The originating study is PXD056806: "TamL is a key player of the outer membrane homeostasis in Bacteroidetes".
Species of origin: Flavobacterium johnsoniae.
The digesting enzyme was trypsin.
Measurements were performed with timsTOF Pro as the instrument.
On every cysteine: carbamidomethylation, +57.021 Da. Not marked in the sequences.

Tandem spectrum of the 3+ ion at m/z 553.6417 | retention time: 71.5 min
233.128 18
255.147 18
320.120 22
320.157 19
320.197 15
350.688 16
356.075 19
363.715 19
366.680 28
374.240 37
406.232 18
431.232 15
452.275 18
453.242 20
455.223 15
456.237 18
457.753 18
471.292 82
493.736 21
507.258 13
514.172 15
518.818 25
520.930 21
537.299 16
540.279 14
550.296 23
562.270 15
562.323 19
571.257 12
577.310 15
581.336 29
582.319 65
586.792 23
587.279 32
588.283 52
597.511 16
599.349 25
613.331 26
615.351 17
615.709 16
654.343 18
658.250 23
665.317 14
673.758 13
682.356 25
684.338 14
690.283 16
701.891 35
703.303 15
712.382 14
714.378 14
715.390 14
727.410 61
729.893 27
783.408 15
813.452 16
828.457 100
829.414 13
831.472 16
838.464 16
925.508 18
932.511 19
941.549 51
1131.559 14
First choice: SIGPYSLITQQPLGGK [good, 90%]
Mods: none; Formula: C75H123N19O23; Monoisotopic mass: 1657.9039 Da; Matched intensity: 40%; Bonds covered: 7 of 15; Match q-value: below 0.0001; Protein: DNA-directed RNA polymerase subunit beta (rpoB, A5FIJ3); Protein positions: 1176-1191; Measured neutral mass: 1657.903 Da
Marked peaks:
233.128 18 ?
255.147 18 ?
320.120 22 ?
320.157 19 ?
320.197 15 ?
350.688 16 ?
356.075 19 ?
363.715 19 ?
366.680 28 ?
374.240 37 y4
406.232 18 ?
431.232 15 int. IGPY
452.275 18 ?
453.242 20 ?
455.223 15 int. TQQP
456.237 18 ?
457.753 18 ?
471.292 82 y5
493.736 21 ?
507.258 13 ?
514.172 15 ?
518.818 25 y10-H2O++
520.930 21 ?
537.299 16 ?
540.279 14 ?
550.296 23 ?
562.270 15 ?
562.323 19 y11-H2O++
571.257 12 ?
577.310 15 ?
581.336 29 ?
582.319 65 y6-NH3
586.792 23 ?
587.279 32 b6-H2O
588.283 52 ?
597.511 16 ?
599.349 25 y6
613.331 26 ?
615.351 17 ?
615.709 16 ?
654.343 18 ?
658.250 23 ?
665.317 14 ?
673.758 13 ?
682.356 25 ?
684.338 14 ?
690.283 16 ?
701.891 35 ?
703.303 15 ?
712.382 14 ?
714.378 14 ?
715.390 14 ?
727.410 61 y7
729.893 27 y14++
783.408 15 ?
813.452 16 b8-H2O
828.457 100 y8
829.414 13 ?
831.472 16 b8
838.464 16 ?
925.508 18 ?
932.511 19 b9
941.549 51 y9
1131.559 14 ?